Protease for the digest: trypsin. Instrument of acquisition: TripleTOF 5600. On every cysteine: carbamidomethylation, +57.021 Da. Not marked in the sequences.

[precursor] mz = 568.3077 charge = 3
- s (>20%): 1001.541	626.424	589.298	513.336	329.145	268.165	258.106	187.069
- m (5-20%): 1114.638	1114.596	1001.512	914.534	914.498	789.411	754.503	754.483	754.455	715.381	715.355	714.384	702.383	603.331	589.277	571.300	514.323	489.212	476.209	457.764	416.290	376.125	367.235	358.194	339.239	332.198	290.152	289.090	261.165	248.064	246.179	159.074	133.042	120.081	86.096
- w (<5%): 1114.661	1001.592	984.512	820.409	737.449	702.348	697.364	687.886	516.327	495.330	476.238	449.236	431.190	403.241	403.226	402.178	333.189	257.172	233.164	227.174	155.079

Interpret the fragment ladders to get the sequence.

Precursor record: m/z 568.3077 | charge 3+ | neutral mass 1701.901 Da.

Beginning at water plus a proton (19.018), read the y ions from the C-terminus:
y2 246.179: +227.161 = perhaps K + V (order unknown)
y4 416.290: +170.111 = perhaps A + V, or G + L/I (order unknown)
y5 513.336: +97.046 = P
y6 626.424: +113.088 = L/I
y7 754.483: +128.059 = Q
y8 914.498: +160.015 = C(+57.02)
y9 1001.541: +87.043 = S
y10 1114.638: +113.097 = L/I
Step from the final y ion to the whole peptide (MH+): 588.27 = an unread stretch

b ladder as read from the N-terminus, with a proton (1.007) as the base:
b(n) 187.069: +186.062 = perhaps W, or A + D, or E + G (order unknown)
b(n) 258.106: +71.037 = A
b(n) 329.145: +71.039 = A
b(n) 476.209: +147.064 = F
b(n) 589.298: +113.089 = L/I
b(n) 702.383: +113.085 = L/I
b(n) 789.411: +87.028 = S

Combined: (186.062 Da)AAFLLSCQLP(170.111 Da)(227.161 Da). These steps give only the mass of each gap. Each L may be isoleucine.

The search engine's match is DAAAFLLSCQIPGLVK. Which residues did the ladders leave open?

186.062 Da is DA, whose residues add up to 186.064.
170.111 Da is GL, whose residues add up to 170.106.
227.161 Da is VK, whose residues add up to 227.163.
Its calculated mass is 1701.912 Da, and the precursor gives 1701.901.

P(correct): 0.99
Peak identities:
86.10  immonium L/I
120.08  immonium F
133.04  immonium C(cam)
159.07  a2
187.07  b2
227.17  internal-LL
246.18  y2
257.17  y5 2+
258.11  b3
268.17  internal-IPG
329.15  b4
332.20  internal-AFL
367.24  internal-PGLV
376.13  internal-SCQ
402.18  internal-CQI
416.29  y4
457.76  y8 2+
476.21  b5
489.21  internal-LSCQ
513.34  y5
589.30  b6
626.42  y6
687.89  y12 2+
702.38  b7
737.45  y7-NH3
754.48  y7
789.41  b8
914.50  y8
984.51  y9-NH3
1001.54  y9
1114.64  y10